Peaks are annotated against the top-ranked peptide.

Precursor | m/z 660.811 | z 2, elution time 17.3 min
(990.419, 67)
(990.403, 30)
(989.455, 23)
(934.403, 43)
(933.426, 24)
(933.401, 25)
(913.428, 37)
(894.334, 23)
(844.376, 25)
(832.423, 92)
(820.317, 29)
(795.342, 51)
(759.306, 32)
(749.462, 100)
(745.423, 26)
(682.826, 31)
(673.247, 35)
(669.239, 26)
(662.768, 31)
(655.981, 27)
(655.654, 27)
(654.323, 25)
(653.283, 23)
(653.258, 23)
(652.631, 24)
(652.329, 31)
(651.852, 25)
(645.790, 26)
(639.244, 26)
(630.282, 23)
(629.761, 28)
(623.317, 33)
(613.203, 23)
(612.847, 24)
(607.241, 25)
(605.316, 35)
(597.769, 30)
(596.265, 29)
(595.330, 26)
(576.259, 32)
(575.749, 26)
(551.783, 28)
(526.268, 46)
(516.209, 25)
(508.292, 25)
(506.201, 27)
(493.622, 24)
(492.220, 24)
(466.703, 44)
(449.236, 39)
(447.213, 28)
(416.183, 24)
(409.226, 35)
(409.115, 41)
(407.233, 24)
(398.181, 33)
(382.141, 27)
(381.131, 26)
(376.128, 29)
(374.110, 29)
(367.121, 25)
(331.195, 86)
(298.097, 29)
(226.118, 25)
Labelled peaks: 331.195: y3 +PSK, 795.342: y7, 466.703: y8++ +H, 575.749: y10++ +FA, 526.268: b5, 990.419: b9
Matches:
1. GLFAHYADDPSK	less likely, 30%
Observed mass: 1319.607 Da

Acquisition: Experimental condition: organism: Macaca fascicularis; material: sperm. Digested with trypsin. Source instrument: timsTOF Pro.